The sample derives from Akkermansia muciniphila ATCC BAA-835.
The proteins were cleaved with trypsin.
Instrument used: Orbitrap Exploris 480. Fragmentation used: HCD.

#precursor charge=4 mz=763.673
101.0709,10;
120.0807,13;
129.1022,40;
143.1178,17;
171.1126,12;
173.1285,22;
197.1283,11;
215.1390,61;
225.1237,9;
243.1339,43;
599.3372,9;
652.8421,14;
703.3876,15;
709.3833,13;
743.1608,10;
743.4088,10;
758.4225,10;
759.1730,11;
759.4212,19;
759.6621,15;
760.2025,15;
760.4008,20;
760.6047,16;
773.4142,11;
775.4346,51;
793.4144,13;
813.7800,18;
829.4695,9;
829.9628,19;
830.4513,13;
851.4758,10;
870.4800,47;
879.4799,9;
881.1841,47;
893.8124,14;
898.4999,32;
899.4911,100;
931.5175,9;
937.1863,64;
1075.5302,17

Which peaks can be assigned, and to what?
* 101.07 = imm(Q)
* 143.12 = internal-GL-CO
* 171.11 = internal-GL
* 215.14 = a2
* 225.12 = b2-H2O
* 243.13 = b2
* 652.84 = y12^2
* 709.38 = y13^2
* 758.42 = y7
* 759.17 = parent-H2O^4
* 759.42 = parent-NH3^4
* 773.41 = y14^2
* 775.43 = y21^3
* 813.78 = y22^3
* 829.47 = y8
* 829.96 = y15^2
* 851.48 = y23^3
* 870.48 = y24^3
* 879.48 = y16^2
* 899.49 = y25^3
* 937.19 = y26^3
* 1075.53 = y10

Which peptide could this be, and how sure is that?
ELLSGLDPERALVLQLTKDMANGGKNLR, 0.99

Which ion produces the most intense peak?
mz=899.4911; ion=y25^3; description=the last 25 residues (SGLDPERALVLQLTKDMANGGKNLR), charge 3+